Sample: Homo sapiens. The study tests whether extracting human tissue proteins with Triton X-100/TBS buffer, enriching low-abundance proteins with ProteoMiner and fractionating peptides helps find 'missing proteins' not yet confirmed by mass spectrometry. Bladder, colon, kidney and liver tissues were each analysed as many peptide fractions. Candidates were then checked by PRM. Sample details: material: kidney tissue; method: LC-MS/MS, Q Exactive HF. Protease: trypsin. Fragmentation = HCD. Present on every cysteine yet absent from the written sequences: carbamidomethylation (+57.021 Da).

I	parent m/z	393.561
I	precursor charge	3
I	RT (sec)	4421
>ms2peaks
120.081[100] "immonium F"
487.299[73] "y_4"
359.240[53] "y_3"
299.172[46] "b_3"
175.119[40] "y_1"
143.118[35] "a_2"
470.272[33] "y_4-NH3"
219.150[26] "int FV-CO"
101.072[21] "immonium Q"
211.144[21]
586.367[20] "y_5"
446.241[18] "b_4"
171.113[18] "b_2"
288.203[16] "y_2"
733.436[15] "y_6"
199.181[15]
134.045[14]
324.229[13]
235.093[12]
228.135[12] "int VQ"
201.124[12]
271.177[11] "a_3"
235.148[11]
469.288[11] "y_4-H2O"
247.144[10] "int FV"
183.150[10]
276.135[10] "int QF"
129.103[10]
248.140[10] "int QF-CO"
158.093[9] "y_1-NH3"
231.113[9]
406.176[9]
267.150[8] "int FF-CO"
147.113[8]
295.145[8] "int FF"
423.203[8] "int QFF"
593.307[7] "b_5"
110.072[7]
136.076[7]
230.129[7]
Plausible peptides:
1. AVQFFVQALR: near certain
Mods: none
Monoisotopic mass: 1177.6608 Da
Share of listed intensity explained: 79%
Source protein: DnaJ homolog subfamily C member 7 (DNAJC7, Q99615)
Position in protein: 229-238
Species: Homo sapiens
Order not shown by the fragments: A1-V2